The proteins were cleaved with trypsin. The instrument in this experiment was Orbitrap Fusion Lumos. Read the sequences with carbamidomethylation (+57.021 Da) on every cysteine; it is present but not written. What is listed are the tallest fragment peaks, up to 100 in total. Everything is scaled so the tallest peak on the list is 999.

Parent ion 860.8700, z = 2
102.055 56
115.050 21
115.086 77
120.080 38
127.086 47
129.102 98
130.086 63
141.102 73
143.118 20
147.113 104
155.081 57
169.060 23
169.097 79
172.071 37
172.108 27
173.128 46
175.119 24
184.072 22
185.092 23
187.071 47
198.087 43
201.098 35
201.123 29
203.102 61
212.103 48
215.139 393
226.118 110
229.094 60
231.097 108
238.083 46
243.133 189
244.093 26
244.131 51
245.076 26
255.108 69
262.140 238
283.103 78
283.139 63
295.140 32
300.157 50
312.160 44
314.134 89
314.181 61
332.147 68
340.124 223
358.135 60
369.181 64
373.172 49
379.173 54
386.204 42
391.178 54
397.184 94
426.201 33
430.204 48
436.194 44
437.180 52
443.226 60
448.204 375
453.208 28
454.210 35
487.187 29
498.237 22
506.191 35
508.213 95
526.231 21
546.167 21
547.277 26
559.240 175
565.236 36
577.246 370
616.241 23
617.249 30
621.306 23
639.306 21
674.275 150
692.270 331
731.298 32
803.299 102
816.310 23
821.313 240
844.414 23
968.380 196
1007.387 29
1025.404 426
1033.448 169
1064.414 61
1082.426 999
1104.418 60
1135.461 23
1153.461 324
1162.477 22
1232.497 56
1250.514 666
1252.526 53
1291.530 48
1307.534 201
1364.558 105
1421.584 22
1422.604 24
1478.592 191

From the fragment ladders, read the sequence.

The neutral mass is 1719.725 Da for the 2+ precursor at m/z 860.8700.

From the C-terminus, the y series, with water plus one proton (19.018) as its origin:
y1 147.113: +128.095 = K
y2 262.140: +115.027 = D
y3 391.178: +129.038 = E
y4 448.204: +57.026 = G
y5 577.246: +129.042 = E
y6 692.270: +115.024 = D
y7 821.313: +129.043 = E
y8 968.380: +147.067 = F
y9 1025.404: +57.024 = G
y10 1082.426: +57.022 = G
y11 1153.461: +71.035 = A
y12 1250.514: +97.053 = P
y13 1307.534: +57.020 = G
y14 1364.558: +57.024 = G
y15 1421.584: +57.026 = G
y16 1478.592: +57.008 = G
MH+ - last y ion: 242.14 = possibly E + L/I, or K + N (order not shown)

In the b series, reading runs from the N-terminus and begins at a proton (1.007):
b2 243.133: +242.126 = possibly E + L/I, or K + N (order not shown)
b3 300.157: +57.024 = G
b? 639.306: +339.149 = residues not identified by this step

These singly charged ions give only part of the sequence: <gap 242.126>GGGGPAGGFEDEGEDK.

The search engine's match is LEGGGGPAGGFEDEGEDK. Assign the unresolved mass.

242.126 Da is LE, whose residues add up to 242.127.
Total: 1719.722 Da calculated, 1719.725 Da from the precursor.

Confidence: 0.99
Explained peaks:
m/z 147.113: y1
m/z 262.140: y2
m/z 391.178: y3
m/z 448.204: y4
m/z 577.246: y5
m/z 692.270: y6
m/z 821.313: y7
m/z 968.380: y8
m/z 1025.404: y9
m/z 1082.426: y10
m/z 1153.461: y11
m/z 1250.514: y12
m/z 1307.534: y13
m/z 1364.558: y14
m/z 1421.584: y15
m/z 1478.592: y16
m/z 243.133: b2
m/z 300.157: b3
m/z 639.306: b8
m/z 129.102: y1-H2O
m/z 130.086: y1-NH3
m/z 244.131: y2-H2O
m/z 373.172: y3-H2O
m/z 559.240: y5-H2O
m/z 803.299: y7-H2O
m/z 1007.387: y9-H2O
m/z 1064.414: y10-H2O
m/z 1135.461: y11-H2O
m/z 1232.497: y12-H2O
m/z 617.249: y12-NH3 2+
m/z 453.208: b6-H2O
m/z 215.139: a2
m/z 115.050: internal-GG
m/z 127.086: internal-GP-CO
m/z 141.102: internal-PA-CO
m/z 155.081: internal-GP
m/z 169.060: internal-EG-H2O
m/z 169.097: internal-PA
m/z 172.071: internal-GGG
m/z 187.071: internal-EG
m/z 212.103: internal-GGP
m/z 226.118: internal-GPA
m/z 229.094: internal-GGGG
m/z 244.093: internal-EGG
m/z 245.076: internal-ED
m/z 283.139: internal-GGPA
m/z 102.055: imm(E)
m/z 120.080: imm(F)